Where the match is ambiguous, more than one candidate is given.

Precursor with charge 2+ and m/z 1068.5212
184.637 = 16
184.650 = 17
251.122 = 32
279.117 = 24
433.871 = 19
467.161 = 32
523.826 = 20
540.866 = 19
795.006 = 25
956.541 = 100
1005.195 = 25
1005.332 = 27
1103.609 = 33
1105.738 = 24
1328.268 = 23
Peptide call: MFTDLFDYFPVTALVDNK (60%)
Observed mass: 2135.028 Da
Fragment annotation: {"956.541": "y(9)", "1103.609": "y(10)", "279.117": "b(2)", "251.122": "a(2)"}

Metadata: The sample originates from Saccharomyces cerevisiae. Sample conditions: material: affinity pull-down eluate. Digest: trypsin. Acquired on Orbitrap Fusion Lumos. Note that fragments of known charge are reported as if singly charged.